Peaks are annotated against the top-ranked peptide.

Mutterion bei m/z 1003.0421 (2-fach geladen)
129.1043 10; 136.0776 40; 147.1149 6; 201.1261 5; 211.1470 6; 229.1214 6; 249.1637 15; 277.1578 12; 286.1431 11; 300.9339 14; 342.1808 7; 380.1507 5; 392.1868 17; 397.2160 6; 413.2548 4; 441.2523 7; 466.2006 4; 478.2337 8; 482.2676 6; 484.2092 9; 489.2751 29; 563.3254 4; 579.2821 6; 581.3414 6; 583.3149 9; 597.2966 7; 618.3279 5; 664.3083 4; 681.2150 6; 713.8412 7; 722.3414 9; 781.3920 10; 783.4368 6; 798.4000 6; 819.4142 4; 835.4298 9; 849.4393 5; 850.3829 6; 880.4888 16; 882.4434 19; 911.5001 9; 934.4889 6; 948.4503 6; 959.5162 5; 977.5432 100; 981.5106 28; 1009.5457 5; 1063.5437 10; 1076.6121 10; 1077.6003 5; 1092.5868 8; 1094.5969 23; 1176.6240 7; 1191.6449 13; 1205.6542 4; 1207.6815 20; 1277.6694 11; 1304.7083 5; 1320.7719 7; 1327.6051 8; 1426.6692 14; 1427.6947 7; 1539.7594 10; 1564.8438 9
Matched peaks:
- 147.1149: y1 +K
- 722.3414: y8
- 835.4298: y9 +L
- 934.4889: y10 +V
- 1063.5437: y11 +E
- 1176.6240: y12 +L
- 1277.6694: y13 +T
- 229.1214: b2 +DL
- 286.1431: b3 +G
- 129.1043: y1-H2O
- 597.2966: b6-H2O
- 201.1261: a2
Candidate: DLGISELTLEVLSSDAGSAK 90%
Modified residues: none
Calculated monoisotopic mass: 2004.0263 Da
Precursor error: +21.6 ppm
Explained intensity: 14%
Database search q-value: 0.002
Measured neutral mass: 2004.070 Da
Apparently also in the isolation window: AGVNVDELLIVTYTEAAAR/2 at m/z 1003.05, with b4 342.1808, b5 441.2523, y6 618.3279, y7 781.3920, y8 882.4434, b9 911.5001, y9 981.5106, y10 1094.5969, y11 1207.6815, y12 1320.7719, y14 1564.8438

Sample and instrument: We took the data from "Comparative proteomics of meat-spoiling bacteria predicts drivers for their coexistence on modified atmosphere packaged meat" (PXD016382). Sample conditions: material: bacterial cells; medium: meat simulation medium; time: exponential growth phase. Proteins were subjected to digestion with trypsin. Acquisition: HCD on Q Exactive HF-X.